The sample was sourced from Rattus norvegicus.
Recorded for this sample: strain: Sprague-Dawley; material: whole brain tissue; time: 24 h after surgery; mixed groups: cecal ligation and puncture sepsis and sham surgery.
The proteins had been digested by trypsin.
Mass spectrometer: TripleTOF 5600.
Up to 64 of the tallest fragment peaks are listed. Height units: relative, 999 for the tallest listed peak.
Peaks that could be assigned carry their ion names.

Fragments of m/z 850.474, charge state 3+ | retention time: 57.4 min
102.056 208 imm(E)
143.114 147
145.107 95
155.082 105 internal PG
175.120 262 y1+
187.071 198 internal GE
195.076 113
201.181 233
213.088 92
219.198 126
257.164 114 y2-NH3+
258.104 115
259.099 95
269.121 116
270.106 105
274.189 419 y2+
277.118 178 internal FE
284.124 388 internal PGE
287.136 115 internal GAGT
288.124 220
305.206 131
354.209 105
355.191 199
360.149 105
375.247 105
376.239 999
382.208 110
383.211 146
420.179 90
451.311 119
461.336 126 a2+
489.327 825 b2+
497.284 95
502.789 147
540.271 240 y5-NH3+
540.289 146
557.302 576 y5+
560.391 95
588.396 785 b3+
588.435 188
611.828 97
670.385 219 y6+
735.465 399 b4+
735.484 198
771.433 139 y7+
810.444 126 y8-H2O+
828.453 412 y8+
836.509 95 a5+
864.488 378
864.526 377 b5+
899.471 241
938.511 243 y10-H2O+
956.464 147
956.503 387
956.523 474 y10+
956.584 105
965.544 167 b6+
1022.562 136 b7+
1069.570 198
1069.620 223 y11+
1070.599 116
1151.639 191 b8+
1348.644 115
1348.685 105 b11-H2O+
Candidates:
- [iTRAQ8plex]-AIVFETGEAGSNLGAGTLPGEVR (confidence 90%)
- [iTRAQ8plex]-AIVFETGEAGSILGAGTLPGEVR via the M+1 peak (confidence 5%)
Modified residues: an iTRAQ 8-plex tag on the N-terminus; Formula: C104[13C]7H181N30[15N]O37; Monoisotopic mass: 2548.3440 Da; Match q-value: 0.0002; Protein match: Microtubule-associated protein 1A (Map1a, P34926); Position in protein: 1089-1111; Protein's organism: Rattus norvegicus; Precursor neutral mass: 2548.400 Da; Order not shown by the fragments: A1-I2, A9-N12, G14-A15, P19-E21